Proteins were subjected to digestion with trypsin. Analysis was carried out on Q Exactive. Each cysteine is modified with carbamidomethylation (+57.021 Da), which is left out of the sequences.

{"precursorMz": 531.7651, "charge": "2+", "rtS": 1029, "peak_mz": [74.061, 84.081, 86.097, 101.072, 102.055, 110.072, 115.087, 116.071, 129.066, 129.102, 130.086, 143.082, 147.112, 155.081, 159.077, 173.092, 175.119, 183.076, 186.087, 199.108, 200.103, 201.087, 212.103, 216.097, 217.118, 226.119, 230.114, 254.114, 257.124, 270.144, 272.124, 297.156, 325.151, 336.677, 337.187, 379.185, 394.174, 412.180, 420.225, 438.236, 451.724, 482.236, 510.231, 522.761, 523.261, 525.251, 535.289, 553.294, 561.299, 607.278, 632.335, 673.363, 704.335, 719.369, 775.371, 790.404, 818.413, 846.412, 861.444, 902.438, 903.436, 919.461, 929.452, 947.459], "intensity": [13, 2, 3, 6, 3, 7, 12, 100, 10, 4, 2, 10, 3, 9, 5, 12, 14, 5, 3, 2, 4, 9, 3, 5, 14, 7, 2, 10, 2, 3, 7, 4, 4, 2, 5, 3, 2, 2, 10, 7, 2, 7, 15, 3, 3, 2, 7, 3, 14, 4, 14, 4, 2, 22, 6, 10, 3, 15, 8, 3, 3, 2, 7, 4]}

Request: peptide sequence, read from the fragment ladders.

With m/z 531.7651 and charge 2+, the precursor has a neutral mass of 1061.516 Da.

The y series goes from the C-terminus, and its starting value is water plus a proton (19.018):
y1 116.071: +97.053 = P
y2 217.118: +101.047 = T
y 553.294: +336.176 = unidentified residues
MH+ - last y ion: 509.23 = unidentified residues

b series | from N-terminus | start H+ (1.007):
b2 143.082: +142.075 = a gap consistent with A + A
b 510.231: +367.149 = unidentified residues
b 607.278: +97.047 = P
b 704.335: +97.057 = P
b 775.371: +71.036 = A
b 846.412: +71.041 = A
b 947.459: +101.047 = T
MH+ minus water minus the last b ion: 97.05 = P

Partial sequence: <gap 142.075><gap 367.149>PPAATP.

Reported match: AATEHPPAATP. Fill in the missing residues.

142.075 = AA (calculated 142.074)
367.149 = TEH (calculated 367.149)
The whole peptide comes to 1061.514 Da, against 1061.516 measured.

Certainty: firm
Peak annotations:
74.061: immonium T
102.055: immonium E
110.072: immonium H
115.087: a2+
116.071: y1+
143.082: b2+
155.081: int AT-H2O
173.092: int AT
199.108: y2-H2O+
217.118: y2+
226.119: b3-H2O+
270.144: y3-H2O+
336.677: y7-H2O++
337.187: int PPAA
379.185: b8-H2O++
438.236: y5-H2O+
451.724: y9-H2O++
482.236: a5+
510.231: b5+
522.761: p-H2O++
523.261: p-H2O++ isotope
535.289: y6-H2O+
553.294: y6+
607.278: b6+
704.335: b7+
775.371: b8+
818.413: a9+
846.412: b9+
902.438: y9-H2O+
919.461: a10+
929.452: b10-H2O+
947.459: b10+